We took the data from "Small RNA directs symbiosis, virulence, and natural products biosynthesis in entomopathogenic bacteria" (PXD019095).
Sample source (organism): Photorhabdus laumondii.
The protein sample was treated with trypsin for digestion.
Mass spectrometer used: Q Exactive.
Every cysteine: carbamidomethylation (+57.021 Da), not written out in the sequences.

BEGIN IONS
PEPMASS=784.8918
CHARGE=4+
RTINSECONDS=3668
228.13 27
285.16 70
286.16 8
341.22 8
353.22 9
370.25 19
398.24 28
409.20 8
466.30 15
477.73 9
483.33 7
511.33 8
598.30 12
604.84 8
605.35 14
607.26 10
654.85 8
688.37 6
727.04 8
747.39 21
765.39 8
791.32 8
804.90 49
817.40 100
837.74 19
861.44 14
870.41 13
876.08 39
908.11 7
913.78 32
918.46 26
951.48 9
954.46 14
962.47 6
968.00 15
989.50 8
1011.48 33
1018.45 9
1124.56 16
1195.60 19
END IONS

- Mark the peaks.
  y6 at 607.26, y8 +PL at 817.40, y8²⁺ at 409.20, y9 +H at 954.46, y9²⁺ at 477.73, y10 +G at 1011.48, y11 +L at 1124.56, y12 +A at 1195.60, y12²⁺ at 598.30, y13²⁺ +I at 654.85, y16²⁺ +GGA at 747.39, y17²⁺ +N(deam) at 804.90, y18²⁺ +L at 861.44, y19²⁺ +N at 918.46, y20²⁺ +V at 968.00, y21³⁺ +K at 688.37, y25³⁺ at 837.74, y26³⁺ +D at 876.08, y27³⁺ +L at 913.78, y28³⁺ +L at 951.48, y29³⁺ +N at 989.50, b3 +GLN at 285.16, b4 +L at 398.24, b5 +L at 511.33, b17-H2O²⁺ at 870.41, b19-H2O²⁺ at 962.47, a4 at 370.25, a5 at 483.33, int. LN at 228.13, int. LNL at 341.22, b3 isotope at 286.16

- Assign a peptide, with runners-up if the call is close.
  GLNLLDSMDDKVNLN(deam)GGAIALGHPLGCSGAR (98%)

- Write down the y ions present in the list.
  y6, y8, y9, y10, y11, y12, y13, y16, y17, y18, y19, y20, y21, y25, y26, y27, y28 and y29.

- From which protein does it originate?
  3-ketoacyl-CoA thiolase (fadA, Q7MZ91), residues 321 to 351.

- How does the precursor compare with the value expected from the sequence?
  Calculated m/z: 784.8933; error: -1.9 ppm.

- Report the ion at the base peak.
  m/z 817.40 is labelled y8, which refers to the last 8 residues (PLGCSGAR), charge 1+.